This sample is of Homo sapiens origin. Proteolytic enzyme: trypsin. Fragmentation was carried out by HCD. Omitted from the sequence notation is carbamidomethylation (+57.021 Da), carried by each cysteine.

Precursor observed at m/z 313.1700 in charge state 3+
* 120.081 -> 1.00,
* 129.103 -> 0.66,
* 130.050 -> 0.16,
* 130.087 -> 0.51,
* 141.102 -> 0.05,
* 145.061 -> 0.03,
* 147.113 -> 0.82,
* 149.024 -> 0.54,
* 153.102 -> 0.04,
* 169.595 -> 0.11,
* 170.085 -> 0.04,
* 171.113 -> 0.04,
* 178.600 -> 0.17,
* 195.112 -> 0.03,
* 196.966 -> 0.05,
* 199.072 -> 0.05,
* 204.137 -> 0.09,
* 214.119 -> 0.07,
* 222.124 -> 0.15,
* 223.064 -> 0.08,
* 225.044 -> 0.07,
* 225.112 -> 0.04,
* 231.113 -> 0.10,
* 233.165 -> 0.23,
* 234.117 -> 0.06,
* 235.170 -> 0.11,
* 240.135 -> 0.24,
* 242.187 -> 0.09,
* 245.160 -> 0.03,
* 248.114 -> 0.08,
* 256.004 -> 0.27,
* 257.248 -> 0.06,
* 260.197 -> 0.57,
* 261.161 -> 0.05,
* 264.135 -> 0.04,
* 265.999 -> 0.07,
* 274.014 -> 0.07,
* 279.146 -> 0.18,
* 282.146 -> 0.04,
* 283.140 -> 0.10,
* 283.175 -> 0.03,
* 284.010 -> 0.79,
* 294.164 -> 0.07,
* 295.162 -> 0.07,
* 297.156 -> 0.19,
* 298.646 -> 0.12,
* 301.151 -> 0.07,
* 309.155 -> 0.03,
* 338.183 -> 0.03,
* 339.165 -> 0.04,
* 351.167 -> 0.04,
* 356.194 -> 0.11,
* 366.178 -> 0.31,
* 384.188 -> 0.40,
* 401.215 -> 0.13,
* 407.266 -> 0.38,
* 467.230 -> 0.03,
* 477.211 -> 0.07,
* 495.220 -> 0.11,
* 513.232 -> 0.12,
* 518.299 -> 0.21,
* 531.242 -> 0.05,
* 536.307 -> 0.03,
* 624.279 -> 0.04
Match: EKGSEFLK, probability 0.98
Modifications: none
Calculated monoisotopic mass: 936.4916 Da
Precursor error: -3.7 ppm
Bonds covered: 4 of 7
Protein match: Guanine nucleotide exchange factor for Rab-3A (RAB3IL1, Q8TBN0)
Taxon: Homo sapiens
Measured neutral mass: 936.488 Da
Residues the ladder does not order: E1-S4
Ion assignments:
| m/z | ion |
|---|---|
| 147.113 | y1 |
| 260.197 | y2 |
| 407.266 | y3 |
| 204.137 | y3^2+ |
| 536.307 | y4 |
| 531.242 | b5 |
| 129.103 | y1-18 |
| 130.087 | y1-17 |
| 242.187 | y2-18 |
| 518.299 | y4-18 |
| 240.135 | b2-18 |
| 297.156 | b3-18 |
| 384.188 | b4-18 |
| 513.232 | b5-18 |
| 145.061 | int GS |
| 233.165 | int FL-28 |
| 261.161 | int FL |
| 120.081 | F immonium |